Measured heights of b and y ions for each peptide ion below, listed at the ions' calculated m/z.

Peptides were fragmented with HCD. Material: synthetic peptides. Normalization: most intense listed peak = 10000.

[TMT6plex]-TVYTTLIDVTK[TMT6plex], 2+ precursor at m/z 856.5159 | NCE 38
<peaks>
331.218 (rel. int. 10000) b1
376.276 (rel. int. 6201) y1
430.286 (rel. int. 8101) b2
477.323 (rel. int. 5400) y2
576.392 (rel. int. 7300) y3
593.350 (rel. int. 4500) b3
691.419 (rel. int. 3799) y4
694.397 (rel. int. 2600) b4
795.445 (rel. int. 3101) b5
804.503 (rel. int. 2400) y5
908.529 (rel. int. 2600) b6
917.587 (rel. int. 1300) y6
1018.635 (rel. int. 1300) y7
1021.613 (rel. int. 1300) b7
1119.682 (rel. int. 1300) y8
1136.640 (rel. int. 3101) b8
1235.708 (rel. int. 700) b9
1282.746 (rel. int. 1300) y9
1336.756 (rel. int. 300) b10
1381.814 (rel. int. 500) y10
</peaks>

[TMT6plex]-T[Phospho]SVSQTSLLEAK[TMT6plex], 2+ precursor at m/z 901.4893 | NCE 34
<peaks>
376.276 (rel. int. 10000) y1
411.184 (rel. int. 3601) b1
447.313 (rel. int. 6299) y2
498.216 (rel. int. 600) b2
576.355 (rel. int. 4299) y3
597.285 (rel. int. 1400) b3
689.440 (rel. int. 3000) y4
802.524 (rel. int. 1801) y5
889.556 (rel. int. 2300) y6
990.603 (rel. int. 2200) y7
1118.662 (rel. int. 1400) y8
1205.694 (rel. int. 2900) y9
1304.762 (rel. int. 800) y10
1391.794 (rel. int. 2300) y11
</peaks>

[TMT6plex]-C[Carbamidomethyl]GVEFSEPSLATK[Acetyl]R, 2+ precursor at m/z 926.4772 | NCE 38
<peaks>
175.119 (rel. int. 9199) y1
345.224 (rel. int. 1200) y2
390.201 (rel. int. 5601) b1
446.272 (rel. int. 1400) y3
447.222 (rel. int. 6099) b2
517.309 (rel. int. 1899) y4
546.291 (rel. int. 5000) b3
630.393 (rel. int. 900) y5
675.333 (rel. int. 7002) b4
717.425 (rel. int. 400) y6
814.478 (rel. int. 10000) y7
822.402 (rel. int. 3101) b5
909.434 (rel. int. 2500) b6
943.521 (rel. int. 800) y8
1030.553 (rel. int. 1801) y9
1038.476 (rel. int. 3999) b7
1177.621 (rel. int. 1899) y10
1222.561 (rel. int. 900) b9
1306.664 (rel. int. 1100) y11
1335.645 (rel. int. 400) b10
1406.682 (rel. int. 700) b11
1462.754 (rel. int. 700) y13
1677.836 (rel. int. 1000) b13
</peaks>

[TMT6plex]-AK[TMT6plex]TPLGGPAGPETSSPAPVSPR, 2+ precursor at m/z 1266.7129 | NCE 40
<peaks>
175.119 (rel. int. 1899) y1
272.172 (rel. int. 2300) y2
301.207 (rel. int. 2800) b1
359.204 (rel. int. 1400) y3
555.325 (rel. int. 2800) y5
658.465 (rel. int. 10000) b2
723.415 (rel. int. 4099) y7
759.513 (rel. int. 6201) b3
767.953 (rel. int. 800) b12^2
810.447 (rel. int. 1700) y8
897.479 (rel. int. 1801) y9
905.509 (rel. int. 500) b15^2
969.650 (rel. int. 1600) b5
989.554 (rel. int. 800) b17^2
998.527 (rel. int. 3601) y10
1026.671 (rel. int. 2200) b6
1083.693 (rel. int. 2100) b7
1224.622 (rel. int. 1600) y12
1281.643 (rel. int. 2000) y13
1308.804 (rel. int. 1300) b10
1449.733 (rel. int. 1600) y15
1506.755 (rel. int. 900) y16
1563.776 (rel. int. 2100) y17
1773.913 (rel. int. 2000) y19
</peaks>

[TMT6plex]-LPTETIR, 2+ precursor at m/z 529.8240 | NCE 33
<peaks>
175.119 (rel. int. 5801) y1
288.203 (rel. int. 500) y2
343.254 (rel. int. 9600) b1
358.701 (rel. int. 300) y6^2
389.251 (rel. int. 2800) y3
440.307 (rel. int. 100) b2
518.293 (rel. int. 200) y4
541.355 (rel. int. 500) b3
619.341 (rel. int. 200) y5
670.397 (rel. int. 2700) b4
716.394 (rel. int. 10000) y6
771.445 (rel. int. 3000) b5
884.529 (rel. int. 1300) b6
</peaks>

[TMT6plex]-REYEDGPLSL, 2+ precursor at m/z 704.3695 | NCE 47
<peaks>
132.102 (rel. int. 2300) y1
219.134 (rel. int. 1600) y2
386.271 (rel. int. 1700) b1
461.727 (rel. int. 10000) b5^2
490.238 (rel. int. 4299) b6^2
515.314 (rel. int. 700) b2
538.764 (rel. int. 2600) b7^2
595.306 (rel. int. 100) b8^2
678.377 (rel. int. 400) b3
807.420 (rel. int. 1200) b4
922.447 (rel. int. 3601) b5
979.468 (rel. int. 2200) b6
</peaks>

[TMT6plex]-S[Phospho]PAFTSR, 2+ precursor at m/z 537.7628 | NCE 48
<peaks>
175.119 (rel. int. 10000) y1
262.151 (rel. int. 2100) y2
363.199 (rel. int. 1500) y3
397.169 (rel. int. 2800) b1
510.267 (rel. int. 2300) y4
565.258 (rel. int. 1500) b3
581.304 (rel. int. 2500) y5
678.357 (rel. int. 5400) y6
</peaks>

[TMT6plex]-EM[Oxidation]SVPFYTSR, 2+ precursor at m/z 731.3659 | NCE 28
<peaks>
175.119 (rel. int. 5200) y1
262.151 (rel. int. 1000) y2
359.213 (rel. int. 6099) b1
363.199 (rel. int. 1500) y3
506.248 (rel. int. 1100) b2
593.280 (rel. int. 1500) b3
692.349 (rel. int. 10000) b4
770.383 (rel. int. 7900) y6
869.452 (rel. int. 2500) y7
936.470 (rel. int. 1899) b6
956.484 (rel. int. 1899) y8
1099.533 (rel. int. 1300) b7
1103.519 (rel. int. 2000) y9
1287.613 (rel. int. 700) b9
</peaks>

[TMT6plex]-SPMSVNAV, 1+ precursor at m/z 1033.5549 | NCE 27
<peaks>
303.166 (rel. int. 200) y3
317.202 (rel. int. 7100) b1
402.235 (rel. int. 200) y4
414.255 (rel. int. 200) b2
489.267 (rel. int. 300) y5
545.295 (rel. int. 3999) b3
632.328 (rel. int. 6602) b4
717.360 (rel. int. 8599) y7
731.396 (rel. int. 10000) b5
845.439 (rel. int. 6499) b6
916.476 (rel. int. 9399) b7
</peaks>

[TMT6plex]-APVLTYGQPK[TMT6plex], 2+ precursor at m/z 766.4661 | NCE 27
<peaks>
301.207 (rel. int. 10000) b1
376.276 (rel. int. 600) y1
398.260 (rel. int. 500) b2
473.328 (rel. int. 9600) y2
497.328 (rel. int. 1700) b3
518.305 (rel. int. 200) y7^2
601.387 (rel. int. 500) y3
610.413 (rel. int. 2100) b4
616.366 (rel. int. 1899) y9^2
658.409 (rel. int. 2900) y4
711.460 (rel. int. 1801) b5
821.472 (rel. int. 2300) y5
874.524 (rel. int. 1000) b6
922.520 (rel. int. 2900) y6
931.545 (rel. int. 700) b7
1035.604 (rel. int. 1500) y7
1059.604 (rel. int. 3601) b8
1134.672 (rel. int. 300) y8
1231.725 (rel. int. 6802) y9
</peaks>

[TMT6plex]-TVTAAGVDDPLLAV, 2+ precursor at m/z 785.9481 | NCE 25
<peaks>
189.123 (rel. int. 417) y2
302.207 (rel. int. 1250) y3
512.344 (rel. int. 834) y5
602.371 (rel. int. 1250) b4
673.408 (rel. int. 1667) b5
730.430 (rel. int. 1250) b6
829.498 (rel. int. 2500) b7
944.525 (rel. int. 2083) b8
1059.552 (rel. int. 10000) b9
1269.689 (rel. int. 3751) b11
</peaks>

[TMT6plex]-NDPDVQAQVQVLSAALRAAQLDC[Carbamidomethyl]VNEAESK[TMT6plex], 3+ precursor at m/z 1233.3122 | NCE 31
<peaks>
459.240 (rel. int. 10000) b2
671.320 (rel. int. 2000) b4
1165.572 (rel. int. 3999) y8
1267.182 (rel. int. 3999) b22^2
1514.308 (rel. int. 2000) y26^2
1620.348 (rel. int. 6001) y28^2
</peaks>

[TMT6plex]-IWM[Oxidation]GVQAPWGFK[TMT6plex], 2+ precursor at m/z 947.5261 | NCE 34
<peaks>
343.254 (rel. int. 5498) b1
376.276 (rel. int. 2900) y1
523.344 (rel. int. 1500) y2
529.334 (rel. int. 2700) b2
580.366 (rel. int. 3701) y3
676.369 (rel. int. 500) b3
733.390 (rel. int. 600) b4
766.445 (rel. int. 1100) y4
776.403 (rel. int. 200) y11^2
832.459 (rel. int. 700) b5
863.498 (rel. int. 10000) y5
934.535 (rel. int. 2900) y6
960.517 (rel. int. 1100) b6
1031.555 (rel. int. 900) b7
1062.593 (rel. int. 1500) y7
1161.662 (rel. int. 400) y8
1218.683 (rel. int. 1500) y9
1365.719 (rel. int. 100) y10
1551.798 (rel. int. 200) y11
</peaks>